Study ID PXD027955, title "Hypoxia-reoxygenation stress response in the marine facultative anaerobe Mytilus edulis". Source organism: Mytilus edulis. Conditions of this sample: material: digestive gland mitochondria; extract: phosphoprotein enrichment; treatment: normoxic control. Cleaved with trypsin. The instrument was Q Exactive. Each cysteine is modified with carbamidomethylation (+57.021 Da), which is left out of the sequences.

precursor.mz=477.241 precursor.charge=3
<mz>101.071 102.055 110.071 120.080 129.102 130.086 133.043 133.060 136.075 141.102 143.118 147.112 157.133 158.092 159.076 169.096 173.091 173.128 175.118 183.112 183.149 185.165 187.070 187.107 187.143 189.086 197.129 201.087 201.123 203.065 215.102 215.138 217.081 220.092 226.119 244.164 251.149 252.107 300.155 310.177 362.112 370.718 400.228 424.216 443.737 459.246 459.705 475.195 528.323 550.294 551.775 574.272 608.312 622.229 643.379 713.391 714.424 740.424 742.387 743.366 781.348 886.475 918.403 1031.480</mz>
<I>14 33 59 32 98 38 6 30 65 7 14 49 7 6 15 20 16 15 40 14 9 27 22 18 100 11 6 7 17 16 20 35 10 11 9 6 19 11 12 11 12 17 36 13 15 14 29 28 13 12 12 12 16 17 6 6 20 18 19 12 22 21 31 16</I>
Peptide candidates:
1. VDALLHNQDNYK | 99%
PTMs: none; Chemical formula: C62H96N18O21; Monoisotopic mass: 1428.6997 Da; Matched intensity: 38%; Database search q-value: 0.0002; Precursor neutral mass: 1428.701 Da; Residues whose order the peaks leave open: V1-D2, A3-L4, N7-D9
Ions assigned: 129.102 = y1-H2O, 136.075 = Y immonium, 110.071 = H immonium, 147.112 = y1, 130.086 = y1-NH3, 918.403 = y7, 459.705 = y7²⁺, 781.348 = y6, 215.102 = b2, 187.107 = a2, 608.312 = y10²⁺, 1031.480 = y8, 101.071 = Q immonium, 424.216 = y3, 551.775 = b10-H2O²⁺, 300.155 = DAL internal, 310.177 = y2